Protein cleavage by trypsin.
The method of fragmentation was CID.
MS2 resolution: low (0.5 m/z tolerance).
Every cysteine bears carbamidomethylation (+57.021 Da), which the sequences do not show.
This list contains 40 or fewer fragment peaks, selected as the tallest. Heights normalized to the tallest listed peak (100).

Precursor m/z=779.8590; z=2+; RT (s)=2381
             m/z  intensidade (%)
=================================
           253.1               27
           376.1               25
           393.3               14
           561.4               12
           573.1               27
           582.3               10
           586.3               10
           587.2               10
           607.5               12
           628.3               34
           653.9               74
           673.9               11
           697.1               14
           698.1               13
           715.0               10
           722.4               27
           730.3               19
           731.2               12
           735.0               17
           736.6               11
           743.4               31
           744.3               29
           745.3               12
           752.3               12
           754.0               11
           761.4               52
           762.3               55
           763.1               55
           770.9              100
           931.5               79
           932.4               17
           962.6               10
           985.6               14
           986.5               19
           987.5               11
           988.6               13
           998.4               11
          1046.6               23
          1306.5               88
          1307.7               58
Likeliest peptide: DHPYDPASDSVLSR 90%
PTMs: none
Chemical formula: C66H99N19O25
Calculated mass: 1557.7059 Da
Mass error: -1.6 ppm
Matched intensity: 56%
Backbone bonds with an ion: 6 of 13
Neutral mass: 1557.703 Da
Stretches of unproven order: P3-Y4, P6-A7, S8-D9, S10-R14
Fragment annotation: 253.1 is b2, 561.4 is y5, 628.3 is b5, 653.9 is y12^2, 722.4 is y13^2, 763.1 is y7, 770.9 is parent-H2O^2, 931.5 is y9, 932.4 is y9 13C, 998.4 is b9, 1046.6 is y10, 1306.5 is y12, 1307.7 is y12 13C